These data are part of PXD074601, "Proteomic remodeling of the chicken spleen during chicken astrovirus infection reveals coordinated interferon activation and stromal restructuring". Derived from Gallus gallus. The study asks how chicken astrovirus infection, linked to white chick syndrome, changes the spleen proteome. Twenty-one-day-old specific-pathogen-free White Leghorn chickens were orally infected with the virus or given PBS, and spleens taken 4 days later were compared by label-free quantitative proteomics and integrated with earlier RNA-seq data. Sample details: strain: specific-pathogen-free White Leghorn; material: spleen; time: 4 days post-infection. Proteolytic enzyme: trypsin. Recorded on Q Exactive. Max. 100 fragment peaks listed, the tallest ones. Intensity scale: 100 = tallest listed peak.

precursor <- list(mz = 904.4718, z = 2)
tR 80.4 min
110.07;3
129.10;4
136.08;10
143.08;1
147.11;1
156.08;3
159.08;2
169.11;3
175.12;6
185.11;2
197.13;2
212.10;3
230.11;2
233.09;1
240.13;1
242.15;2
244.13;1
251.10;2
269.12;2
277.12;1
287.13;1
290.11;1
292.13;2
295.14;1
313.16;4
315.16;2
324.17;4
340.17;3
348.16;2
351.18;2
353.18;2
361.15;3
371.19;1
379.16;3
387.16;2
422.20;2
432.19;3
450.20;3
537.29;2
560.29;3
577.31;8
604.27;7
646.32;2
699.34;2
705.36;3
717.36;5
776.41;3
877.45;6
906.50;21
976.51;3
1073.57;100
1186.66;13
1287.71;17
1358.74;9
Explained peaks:
- y(1) +R, 175.12
- y(5), 577.31
- y(6) +Q, 705.36
- y(7) +A, 776.41
- y(8) +T, 877.45
- y(9) +V, 976.51
- y(10) +P, 1073.57
- y(10)²⁺, 537.29
- y(11) +L, 1186.66
- y(12) +T, 1287.71
- y(13) +A, 1358.74
- b(3) +AGY, 292.13
- b(4) +S, 379.16
- b(5) +A, 450.20
- y(5)-NH3, 560.29
- b(4)-H2O, 361.15
- b(5)-H2O, 432.19
- b(7)-H2O, 604.27
- b(8)-H2O, 717.36
- a(5), 422.20
- internal AA, 143.08
- internal PV, 197.13
- internal SAA-H2O, 212.10
- internal SAA, 230.11
- internal YS-H2O, 233.09
- internal PAA, 240.13
- internal AAT, 244.13
- internal YS, 251.10
- imm. Y, 136.08
Candidates: {"AGYSAATLPVTAQPAAYR": "99%"}
PTMs: none
Formula: C81H126N22O25
Calculated mass: 1806.9264 Da
Mass error: +1.4 ppm
Explained intensity: 75%
Cleavages seen: 12 of 17
Protein match: RNA-binding protein 14 (RBM14, A0A8V0X366)
Position in protein: 283-300
Organism: Gallus gallus
Precursor neutral mass: 1806.929 Da
Order not fixed by the main ion series: A1-Y3, P14-Y17